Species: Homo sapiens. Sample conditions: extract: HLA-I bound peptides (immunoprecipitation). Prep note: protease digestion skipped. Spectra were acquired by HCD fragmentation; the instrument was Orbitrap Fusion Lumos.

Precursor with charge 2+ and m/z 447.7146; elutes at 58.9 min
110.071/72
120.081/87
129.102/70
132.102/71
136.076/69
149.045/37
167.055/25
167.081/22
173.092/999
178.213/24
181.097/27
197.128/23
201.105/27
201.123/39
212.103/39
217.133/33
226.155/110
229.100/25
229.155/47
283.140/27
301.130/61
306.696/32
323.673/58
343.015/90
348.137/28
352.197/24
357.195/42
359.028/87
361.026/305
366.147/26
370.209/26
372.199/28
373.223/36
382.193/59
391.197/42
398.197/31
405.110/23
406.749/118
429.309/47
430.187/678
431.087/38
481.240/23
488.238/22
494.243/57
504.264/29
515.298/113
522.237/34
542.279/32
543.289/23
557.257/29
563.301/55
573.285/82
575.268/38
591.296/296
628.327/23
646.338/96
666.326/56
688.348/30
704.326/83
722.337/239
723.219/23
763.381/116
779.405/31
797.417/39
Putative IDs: {"MPKFSMPG": "99%"}
Monoisotopic mass: 893.4139 Da
Error: +0.8 ppm
Protein match: Neuroblast differentiation-associated protein AHNAK (AHNAK, Q09666)
Taxon: Homo sapiens
Neutral mass: 893.415 Da
Peak identities:
  120.081 immonium F
  173.092 y(2)+
  201.105 a(2)+
  226.155 internal PK
  229.100 b(2)+
  348.137 internal FSM-H2O
  357.195 b(3)+
  366.147 internal FSM
  373.223 internal PKF
  382.193 y(7)++
  494.243 internal KFSM
  504.264 b(4)+
  563.301 a(5)+
  573.285 b(5)-H2O+
  591.296 b(5)+
  666.326 y(6)+
  688.348 internal PKFSMP
  704.326 b(6)-H2O+
  722.337 b(6)+
  763.381 y(7)+